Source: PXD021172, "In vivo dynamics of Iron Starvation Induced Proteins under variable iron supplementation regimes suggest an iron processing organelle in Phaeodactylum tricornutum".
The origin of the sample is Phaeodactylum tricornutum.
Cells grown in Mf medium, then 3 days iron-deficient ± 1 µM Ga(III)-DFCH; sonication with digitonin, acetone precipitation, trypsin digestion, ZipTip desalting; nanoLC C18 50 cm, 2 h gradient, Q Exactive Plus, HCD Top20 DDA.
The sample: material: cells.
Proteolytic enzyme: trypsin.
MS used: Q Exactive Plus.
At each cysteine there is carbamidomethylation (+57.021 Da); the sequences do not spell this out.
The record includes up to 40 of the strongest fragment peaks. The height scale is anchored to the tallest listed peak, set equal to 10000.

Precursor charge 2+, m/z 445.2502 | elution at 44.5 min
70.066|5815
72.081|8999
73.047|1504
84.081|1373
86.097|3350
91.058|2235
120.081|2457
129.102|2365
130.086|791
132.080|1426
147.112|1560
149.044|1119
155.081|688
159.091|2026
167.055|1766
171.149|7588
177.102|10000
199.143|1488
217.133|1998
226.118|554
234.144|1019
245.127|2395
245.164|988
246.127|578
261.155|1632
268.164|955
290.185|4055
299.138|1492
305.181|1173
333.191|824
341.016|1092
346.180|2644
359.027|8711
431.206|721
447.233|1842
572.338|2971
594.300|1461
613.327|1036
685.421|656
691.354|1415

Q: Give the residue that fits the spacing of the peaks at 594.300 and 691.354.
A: The distance between the peaks is 97.054, which fits the residue mass of proline (P), 97.053.

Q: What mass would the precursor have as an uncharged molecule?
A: 888.486 Da. Working: subtract the proton mass 1.00728 from the m/z, then multiply by 2.

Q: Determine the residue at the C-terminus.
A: Residue: lysine (K).

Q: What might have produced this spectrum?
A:
- VVPFWNK 99%

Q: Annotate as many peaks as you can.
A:
mz,ion
70.066,P immonium
72.081,V immonium
84.081,K-17 immonium
120.081,F immonium
129.102,y1-18
130.086,y1-17
147.112,y1
159.091,W immonium
171.149,a2
199.143,b2
217.133,PF-28 internal
245.127,PF internal
261.155,y2
346.180,y5^2
431.206,PFW internal
447.233,y3
594.300,y4
691.354,y5

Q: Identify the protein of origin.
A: Phosphoglycerate mutase (PGAM_6, B7FU06), residues 186 to 192.

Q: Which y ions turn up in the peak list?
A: y1, y2, y3, y4 and y5.

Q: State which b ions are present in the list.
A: b2.